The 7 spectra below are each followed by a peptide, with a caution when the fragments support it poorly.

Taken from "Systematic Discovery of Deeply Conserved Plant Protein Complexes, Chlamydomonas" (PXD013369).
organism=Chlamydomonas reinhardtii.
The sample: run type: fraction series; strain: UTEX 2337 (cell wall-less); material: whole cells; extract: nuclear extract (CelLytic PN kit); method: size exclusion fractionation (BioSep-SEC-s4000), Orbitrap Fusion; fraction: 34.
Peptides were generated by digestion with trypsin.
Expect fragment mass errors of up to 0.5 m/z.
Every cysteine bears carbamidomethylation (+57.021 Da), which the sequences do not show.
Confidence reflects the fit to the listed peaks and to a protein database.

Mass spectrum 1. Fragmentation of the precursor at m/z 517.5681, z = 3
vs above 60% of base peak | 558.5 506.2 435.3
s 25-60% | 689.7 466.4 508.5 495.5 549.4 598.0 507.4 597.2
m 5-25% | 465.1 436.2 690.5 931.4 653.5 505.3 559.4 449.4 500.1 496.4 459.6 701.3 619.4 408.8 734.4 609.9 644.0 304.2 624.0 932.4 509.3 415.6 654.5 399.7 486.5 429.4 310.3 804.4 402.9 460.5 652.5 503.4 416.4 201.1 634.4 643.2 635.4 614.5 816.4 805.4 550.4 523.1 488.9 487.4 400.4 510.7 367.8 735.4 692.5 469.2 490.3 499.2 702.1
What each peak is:
* 304.2 = y2
* 310.3 = y5(2+)
* 367.8 = y6(2+)
* 408.8 = b7(2+)
* 435.3 = y3
* 436.2 = y3 iso1
* 449.4 = y7(2+)
* 466.4 = b8(2+)
* 469.2 = b4
* 506.2 = y4
* 507.4 = y4 iso1
* 523.1 = b9(2+)
* 549.4 = b10-H2O(2+)
* 558.5 = b10(2+)
* 619.4 = y5
* 624.0 = b11(2+)
* 653.5 = b6
* 734.4 = y6
* 735.4 = y6 iso1
* 816.4 = b7
* 931.4 = b8
* 932.4 = b8 iso1
Proposed sequence: THTEPSYDLAMER selected as M+1 [near certain]
Modified residues: none
Matched intensity: 49%
Observed mass: 1549.682 Da (M+1 peak)
Residues the ladder does not order: T1-E4, P5-S6, E12-R13

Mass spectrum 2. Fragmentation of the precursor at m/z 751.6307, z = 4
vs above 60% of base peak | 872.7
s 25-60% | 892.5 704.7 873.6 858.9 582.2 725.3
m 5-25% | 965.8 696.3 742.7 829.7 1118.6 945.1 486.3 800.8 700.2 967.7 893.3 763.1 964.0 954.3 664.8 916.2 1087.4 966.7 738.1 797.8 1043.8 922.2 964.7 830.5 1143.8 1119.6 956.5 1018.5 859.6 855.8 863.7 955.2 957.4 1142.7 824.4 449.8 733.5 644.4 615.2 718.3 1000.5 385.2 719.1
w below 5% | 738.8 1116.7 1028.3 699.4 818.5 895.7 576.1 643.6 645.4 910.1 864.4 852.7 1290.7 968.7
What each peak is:
* 582.2 = y17(3+)
* 696.3 = y21(3+)
* 699.4 = b8-H2O
* 725.3 = y22(3+)
* 763.1 = y23(3+)
* 800.8 = y24(3+) or b25-H2O(3+)
* 829.7 = y25(3+)
* 858.9 = y26(3+)
* 872.7 = y17(2+)
* 892.5 = y27(3+)
* 916.2 = y28(3+)
* 922.2 = y18(2+)
* 945.1 = y29(3+)
* 954.3 = y10
* 955.2 = y10 iso1
* 964.0 = y30(3+)
* 965.8 = y19(2+)
* 1043.8 = y21(2+)
* 1087.4 = y22(2+)
* 1142.7 = b13-H2O
* 1143.8 = y23(2+)
Proposed sequence: LGSATSSILSGVSVPTGHAYYHSSGTVPAAK selected as M+1 [near certain]
Modified residues: none
Matched intensity: 53%
Observed mass: 3002.494 Da (M+1 peak)
Residues the ladder does not order: S7-I8, G11-V12, P15-Y21, H22-K31

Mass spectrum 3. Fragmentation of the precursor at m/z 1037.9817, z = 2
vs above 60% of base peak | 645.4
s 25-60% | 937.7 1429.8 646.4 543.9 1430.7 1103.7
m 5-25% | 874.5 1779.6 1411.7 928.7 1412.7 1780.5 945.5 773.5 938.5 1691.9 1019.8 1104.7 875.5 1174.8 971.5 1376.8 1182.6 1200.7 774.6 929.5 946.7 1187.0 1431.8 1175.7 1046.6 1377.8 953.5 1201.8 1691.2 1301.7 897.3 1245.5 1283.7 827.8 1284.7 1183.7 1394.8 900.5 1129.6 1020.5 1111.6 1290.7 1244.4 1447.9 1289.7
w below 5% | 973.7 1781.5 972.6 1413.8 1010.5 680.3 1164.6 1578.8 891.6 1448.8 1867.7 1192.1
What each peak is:
* 645.4 = y6
* 646.4 = y6 iso1
* 773.5 = y7
* 774.6 = y7 iso1
* 874.5 = y8
* 875.5 = y8 iso1
* 900.5 = b9
* 937.7 = y19(2+)
* 945.5 = y9
* 946.7 = y9 iso1
* 953.5 = b10-H2O
* 971.5 = b10
* 972.6 = b10 iso1
* 1010.5 = b11-H2O
* 1046.6 = y10
* 1103.7 = y11
* 1104.7 = y11 iso1
* 1111.6 = b12-H2O
* 1129.6 = b12
* 1174.8 = y12
* 1175.7 = y12 iso1
* 1182.6 = b13-H2O
* 1183.7 = b13-H2O iso1
* 1200.7 = b13
* 1201.8 = b13 iso1
* 1283.7 = b14-H2O
* 1284.7 = b14-H2O iso1
* 1289.7 = y13
* 1301.7 = b14
* 1376.8 = y14
* 1377.8 = y14 iso1
* 1411.7 = b15-H2O
* 1429.8 = b15
* 1447.9 = y15
* 1448.8 = y15 iso1
Proposed sequence: SLPAEEASDAGTATQPSQSAR selected as M+1 [near certain]
Modified residues: none
Matched intensity: 64%
Observed mass: 2073.949 Da (M+1 peak)
Residues the ladder does not order: S1-L2, P3-E6, P16-R21

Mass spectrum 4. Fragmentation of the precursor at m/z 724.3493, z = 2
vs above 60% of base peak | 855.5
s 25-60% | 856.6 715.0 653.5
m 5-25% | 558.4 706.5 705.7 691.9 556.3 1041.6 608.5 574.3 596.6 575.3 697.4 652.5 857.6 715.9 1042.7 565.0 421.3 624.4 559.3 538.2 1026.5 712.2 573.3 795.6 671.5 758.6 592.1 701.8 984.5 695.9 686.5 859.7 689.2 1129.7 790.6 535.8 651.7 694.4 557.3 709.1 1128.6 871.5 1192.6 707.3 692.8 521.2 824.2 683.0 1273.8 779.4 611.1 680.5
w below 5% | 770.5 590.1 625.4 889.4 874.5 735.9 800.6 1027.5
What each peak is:
* 421.3 = y3
* 558.4 = y4
* 559.3 = y4 iso1
* 565.0 = y10(2+)
* 574.3 = b7-H2O
* 608.5 = y11(2+)
* 653.5 = y5-H2O
* 671.5 = y5
* 689.2 = b8
* 715.0 = precursor-H2O(2+)
* 758.6 = y6
* 855.5 = y7
* 856.6 = y7 iso1
* 871.5 = b10-H2O
* 889.4 = b10
* 984.5 = y8
* 1026.5 = b11
* 1027.5 = b11 iso1
* 1041.6 = y9
* 1042.7 = y9 iso1
* 1128.6 = y10
Proposed sequence: GSSSSGEPSIHFVR selected as M+1 [near certain]
Modified residues: none
Matched intensity: 51%
Observed mass: 1446.684 Da (M+1 peak)
Residues the ladder does not order: G1-S3, F12-R14

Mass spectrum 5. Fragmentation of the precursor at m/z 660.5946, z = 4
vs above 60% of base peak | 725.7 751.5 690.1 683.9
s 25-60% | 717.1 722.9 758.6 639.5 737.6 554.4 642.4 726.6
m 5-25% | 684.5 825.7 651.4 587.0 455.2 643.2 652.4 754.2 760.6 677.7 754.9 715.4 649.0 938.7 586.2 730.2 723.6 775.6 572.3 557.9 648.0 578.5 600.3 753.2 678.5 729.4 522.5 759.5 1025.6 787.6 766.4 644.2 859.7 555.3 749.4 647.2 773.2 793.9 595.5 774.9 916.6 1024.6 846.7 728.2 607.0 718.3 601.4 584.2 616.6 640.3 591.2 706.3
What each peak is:
* 572.3 = b5
* 690.1 = y12(2+)
* 722.9 = y20(3+)
* 725.7 = y13(2+)
* 774.9 = y14(2+)
* 825.7 = y15(2+)
Proposed sequence: EMVLVSDSQTVATYAPLLAHHISR selected as M+1 [near certain]
Modified residues: none
Matched intensity: 21%
Observed mass: 2638.349 Da (M+1 peak)
Residues the ladder does not order: E1-L4, S6-Q9, T13-R24

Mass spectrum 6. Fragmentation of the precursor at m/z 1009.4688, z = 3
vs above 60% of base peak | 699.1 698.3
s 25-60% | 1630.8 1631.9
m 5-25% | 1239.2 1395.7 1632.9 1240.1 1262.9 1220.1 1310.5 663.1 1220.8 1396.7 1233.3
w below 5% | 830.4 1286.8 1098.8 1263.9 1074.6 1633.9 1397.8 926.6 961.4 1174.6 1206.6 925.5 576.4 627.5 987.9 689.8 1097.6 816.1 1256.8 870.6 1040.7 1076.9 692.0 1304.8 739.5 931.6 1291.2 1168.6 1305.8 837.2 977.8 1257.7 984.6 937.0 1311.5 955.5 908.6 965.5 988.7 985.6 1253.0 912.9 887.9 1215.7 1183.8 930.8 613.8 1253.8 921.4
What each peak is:
* 830.4 = y10
* 926.6 = b17(2+)
* 931.6 = y11
* 1098.8 = b21(2+)
* 1174.6 = y14
* 1256.8 = y27(2+)
* 1310.5 = b27(2+)
Proposed sequence: WDDPTPARPSETPAGSWGGETPAGAGAGTTK selected as M+1 [toss-up]
Observed mass: 3025.385 Da (M+1 peak)

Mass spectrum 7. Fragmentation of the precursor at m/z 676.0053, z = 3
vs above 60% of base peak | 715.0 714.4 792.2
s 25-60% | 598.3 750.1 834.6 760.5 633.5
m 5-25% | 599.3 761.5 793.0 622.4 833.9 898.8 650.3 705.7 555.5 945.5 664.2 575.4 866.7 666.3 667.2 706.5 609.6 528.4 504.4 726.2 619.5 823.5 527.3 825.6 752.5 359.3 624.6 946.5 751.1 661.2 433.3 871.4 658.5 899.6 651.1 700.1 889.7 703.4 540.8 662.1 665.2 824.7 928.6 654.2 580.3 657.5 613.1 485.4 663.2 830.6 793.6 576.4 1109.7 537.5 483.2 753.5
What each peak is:
* 359.3 = b3
* 433.3 = y5
* 504.4 = y6
* 527.3 = b5
* 537.5 = y12(2+)
* 540.8 = b10(2+)
* 575.4 = y7
* 576.4 = y7 iso1
* 580.3 = b6-H2O
* 598.3 = b6
* 599.3 = b6 iso1
* 624.6 = b12-H2O(2+)
* 633.5 = b12(2+)
* 666.3 = y14(2+)
* 703.4 = y8
* 714.4 = y15(2+)
* 726.2 = b14(2+)
* 750.1 = y16(2+)
* 752.5 = b15-H2O(2+)
* 760.5 = y9
* 823.5 = b8
* 833.9 = y18(2+)
* 898.8 = y19(2+)
* 945.5 = y11
* 946.5 = y11 iso1
Proposed sequence: TKEPAAPQEQGQGQAAAAGSK selected as M+1 [very likely]
Modified residues: none
Matched intensity: 44%
Observed mass: 2024.994 Da (M+1 peak)
Residues the ladder does not order: T1-K2, P4-A5, G11-Q12, A17-K21